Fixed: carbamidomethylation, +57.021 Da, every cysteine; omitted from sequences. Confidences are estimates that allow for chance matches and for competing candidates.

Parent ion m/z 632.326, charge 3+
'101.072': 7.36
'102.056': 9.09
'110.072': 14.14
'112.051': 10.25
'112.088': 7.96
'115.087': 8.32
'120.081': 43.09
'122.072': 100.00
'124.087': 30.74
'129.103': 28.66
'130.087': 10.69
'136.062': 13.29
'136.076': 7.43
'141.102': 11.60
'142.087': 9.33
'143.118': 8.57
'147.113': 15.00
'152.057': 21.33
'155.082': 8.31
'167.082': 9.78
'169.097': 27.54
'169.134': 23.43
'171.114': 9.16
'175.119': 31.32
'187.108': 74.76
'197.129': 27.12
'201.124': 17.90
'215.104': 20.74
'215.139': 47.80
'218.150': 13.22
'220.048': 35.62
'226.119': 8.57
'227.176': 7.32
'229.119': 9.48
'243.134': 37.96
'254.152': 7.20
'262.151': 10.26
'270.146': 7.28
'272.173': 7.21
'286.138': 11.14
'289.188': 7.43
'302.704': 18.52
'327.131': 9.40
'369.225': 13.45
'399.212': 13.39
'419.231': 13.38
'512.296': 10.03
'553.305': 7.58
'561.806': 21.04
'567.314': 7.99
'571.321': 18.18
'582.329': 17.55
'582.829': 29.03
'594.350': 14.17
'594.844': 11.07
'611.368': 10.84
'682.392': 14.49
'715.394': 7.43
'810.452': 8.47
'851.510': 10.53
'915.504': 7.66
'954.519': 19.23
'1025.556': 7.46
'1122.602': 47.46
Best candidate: IEAGDSSLPAGSQAVIHSR, confident, 99%
PTMs: none
Molecular formula: C79H131N25O29
Explained intensity: 28%
Species: Neurospora crassa
Measured neutral mass: 1893.956 Da
Termini: one end was not made by the enzyme
Order not shown by the fragments: I1-E2, A3-L8, G11-S12
Interpreted peaks: y1 175.12, y2 262.15, y3 399.21, y4 512.30, y5 611.37, y6 682.39, y7 810.45, y9 954.52, y10 1025.56, y11 1122.60, y11++ 561.81, b2 243.13, a2 215.14, PAG internal 226.12, immonium Q 101.07, immonium E 102.06, immonium H 110.07, immonium R-NH3 112.09

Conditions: Source species: Neurospora crassa. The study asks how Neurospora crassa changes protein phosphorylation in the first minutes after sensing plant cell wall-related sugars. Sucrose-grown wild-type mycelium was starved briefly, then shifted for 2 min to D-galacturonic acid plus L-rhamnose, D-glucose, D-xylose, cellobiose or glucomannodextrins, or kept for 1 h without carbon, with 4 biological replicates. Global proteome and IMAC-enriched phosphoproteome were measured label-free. Recorded for this sample: strain: FGSC 2489; genotype: wild type; medium: Vogel's salts, pre-grown on 2% sucrose; treatment: D-xylose; dose: 2 mM; time: 2 minute; extract: IMAC phosphopeptide enrichment. The protein sample was treated with trypsin for digestion. Instrument for these spectra: Q Exactive.